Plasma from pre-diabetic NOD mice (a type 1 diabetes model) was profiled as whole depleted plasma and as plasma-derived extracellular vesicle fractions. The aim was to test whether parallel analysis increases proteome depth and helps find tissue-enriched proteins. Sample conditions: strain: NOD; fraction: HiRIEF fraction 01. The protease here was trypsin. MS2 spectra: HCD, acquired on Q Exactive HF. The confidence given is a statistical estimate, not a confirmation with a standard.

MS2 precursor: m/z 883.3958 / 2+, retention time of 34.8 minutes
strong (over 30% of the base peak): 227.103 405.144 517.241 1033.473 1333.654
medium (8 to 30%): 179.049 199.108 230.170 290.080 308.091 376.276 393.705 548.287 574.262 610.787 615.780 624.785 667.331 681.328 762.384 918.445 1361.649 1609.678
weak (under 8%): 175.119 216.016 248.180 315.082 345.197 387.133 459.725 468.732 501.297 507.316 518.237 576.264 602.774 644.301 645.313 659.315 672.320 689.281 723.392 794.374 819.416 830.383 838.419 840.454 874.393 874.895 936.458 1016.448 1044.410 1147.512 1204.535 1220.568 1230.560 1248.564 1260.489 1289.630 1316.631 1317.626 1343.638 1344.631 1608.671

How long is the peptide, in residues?
The peptide has 12 residues.

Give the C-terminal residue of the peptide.
That is cysteine (C).

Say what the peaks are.
179.049 y1, 308.091 y2, 405.144 y3, 345.197 b1, 501.297 b2, 918.445 b5, 1033.473 b6, 517.241 b6++, 1147.512 b7, 574.262 b7++, 1248.564 b8, 624.785 b8++, 1361.649 b9, 681.328 b9++, 794.374 b11++, 290.080 y2-H2O, 387.133 y3-H2O, 644.301 b3-NH3, 830.383 b4-NH3, 1016.448 b6-NH3, 1230.560 b8-H2O, 615.780 b8-H2O++, 1343.638 b9-H2O, 1344.631 b9-NH3, 672.320 b9-H2O++, 1220.568 a8, 1333.654 a9, 874.393 precursor-H2O++, 199.108 internal-PE-CO, 227.103 internal-PE, 230.170 tag ion, 874.895 precursor-H2O++ iso1

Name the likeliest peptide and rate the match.
[TMT6plex]-DRC[Carbamidomethyl]WADNTLPEC[Carbamidomethyl] (0.99)